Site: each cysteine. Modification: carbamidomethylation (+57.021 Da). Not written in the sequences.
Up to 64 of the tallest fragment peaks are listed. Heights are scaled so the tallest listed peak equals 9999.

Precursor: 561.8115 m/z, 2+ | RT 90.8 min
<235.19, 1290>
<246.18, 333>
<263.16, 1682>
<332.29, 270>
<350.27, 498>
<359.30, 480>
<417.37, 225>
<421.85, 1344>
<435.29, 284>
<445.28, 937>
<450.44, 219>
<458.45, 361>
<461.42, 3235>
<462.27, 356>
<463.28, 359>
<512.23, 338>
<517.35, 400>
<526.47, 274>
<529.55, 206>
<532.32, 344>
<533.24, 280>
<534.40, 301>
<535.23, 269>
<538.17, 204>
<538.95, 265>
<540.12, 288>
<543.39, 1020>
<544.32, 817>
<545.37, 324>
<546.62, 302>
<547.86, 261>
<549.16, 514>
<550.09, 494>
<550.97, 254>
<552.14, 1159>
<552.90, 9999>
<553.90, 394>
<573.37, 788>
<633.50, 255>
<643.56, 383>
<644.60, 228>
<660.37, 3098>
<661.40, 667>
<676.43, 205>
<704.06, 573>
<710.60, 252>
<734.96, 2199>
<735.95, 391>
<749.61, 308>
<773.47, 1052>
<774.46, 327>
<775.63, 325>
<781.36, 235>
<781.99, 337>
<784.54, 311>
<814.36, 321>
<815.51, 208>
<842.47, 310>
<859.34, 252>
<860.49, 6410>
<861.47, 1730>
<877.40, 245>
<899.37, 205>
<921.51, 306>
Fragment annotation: 246.18 (y2 +AR) | 359.30 (y3 +I) | 458.45 (y4 +V) | 573.37 (y5 +D) | 660.37 (y6 +S) | 773.47 (y7 +I) | 860.49 (y8 +S) | 263.16 (b2 +VY) | 350.27 (b3 +S) | 463.28 (b4 +I) | 877.40 (b8) | 842.47 (y8-H2O) | 421.85 (y8-H2O^2) | 445.28 (b4-H2O) | 532.32 (b5-H2O) | 235.19 (a2) | 435.29 (a4) | 552.90 (parent-H2O^2) | 661.40 (y6 iso1) | 774.46 (y7 iso1) | 861.47 (y8 iso1)
Shortlist:
  VYSISDVIAR	very high, 99%
Formula: C50H83N13O16; Explained intensity: 62%; Stretches of unproven order: V1-Y2, A9-R10

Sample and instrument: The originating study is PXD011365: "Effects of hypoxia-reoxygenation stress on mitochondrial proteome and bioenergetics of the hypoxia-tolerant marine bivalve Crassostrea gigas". Taxon: Magallana gigas. Sample conditions: material: gill mitochondria; extract: phosphoprotein-enriched mitochondrial proteins. Protein cleavage by trypsin. Fragmentation used: CID. Fragment tolerance: 0.5 m/z.